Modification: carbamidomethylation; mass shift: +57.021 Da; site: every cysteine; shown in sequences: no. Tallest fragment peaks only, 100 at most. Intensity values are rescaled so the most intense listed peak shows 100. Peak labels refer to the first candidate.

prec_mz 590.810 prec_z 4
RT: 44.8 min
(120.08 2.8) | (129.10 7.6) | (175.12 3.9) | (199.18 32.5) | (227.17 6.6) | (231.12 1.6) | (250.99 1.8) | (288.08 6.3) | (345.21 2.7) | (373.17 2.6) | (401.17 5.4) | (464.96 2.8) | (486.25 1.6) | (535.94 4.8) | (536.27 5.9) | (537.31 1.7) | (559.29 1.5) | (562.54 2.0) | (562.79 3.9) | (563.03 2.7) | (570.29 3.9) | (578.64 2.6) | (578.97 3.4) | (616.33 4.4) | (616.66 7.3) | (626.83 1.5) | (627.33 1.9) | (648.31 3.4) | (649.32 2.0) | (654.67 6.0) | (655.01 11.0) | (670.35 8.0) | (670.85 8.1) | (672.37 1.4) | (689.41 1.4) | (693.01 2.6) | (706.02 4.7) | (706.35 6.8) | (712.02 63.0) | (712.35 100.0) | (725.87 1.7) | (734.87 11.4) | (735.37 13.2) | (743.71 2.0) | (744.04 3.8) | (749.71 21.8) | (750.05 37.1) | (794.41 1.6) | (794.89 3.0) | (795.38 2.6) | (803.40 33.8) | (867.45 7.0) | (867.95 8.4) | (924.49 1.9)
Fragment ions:
- 120.08: imm(F)
- 175.12: y_1
- 199.18: a_2
- 227.17: b_2
- 288.08: int. GDD
- 345.21: y_6++
- 401.17: int. LGDD
- 535.94: y_14+++
- 536.27: y_14+++ 13C
- 559.29: y_5-NH3
- 562.54: y_20++++
- 562.79: y_20++++ 13C
- 563.03: y_20++++ 13C2
- 570.29: y_10++
- 578.64: y_15+++
- 578.97: y_15+++ 13C
- 616.33: y_16+++
- 616.66: y_16+++ 13C
- 626.83: y_11++
- 627.33: b_6
- 654.67: y_17+++
- 655.01: y_17+++ 13C
- 670.35: y_12++
- 670.85: y_12++ 13C
- 672.37: y_6-NH3
- 689.41: y_6
- 693.01: y_18+++
- 712.02: y_19+++
- 712.35: y_19+++ 13C
- 725.87: y_13-H2O++
- 734.87: y_13++
- 735.37: y_13++ 13C
- 749.71: y_20+++
- 750.05: y_20+++ 13C
- 794.89: y_14-NH3++
- 803.40: y_14++
- 867.45: y_15++
- 867.95: y_15++ 13C
Proposed sequence: LLGDDLKHESLSSFELSASRR [99%]
PTMs: none
Chemical formula: C101H166N30O35
Monoisotopic mass: 2359.2132 Da
Share of listed intensity explained: 90%
Backbone bonds with an ion: 13 of 20
Observed mass: 2359.211 Da
Residues the ladder does not order: S12-E15, L16-R20

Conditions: Derived from Homo sapiens. Digestion: trypsin. The fragments were produced by HCD.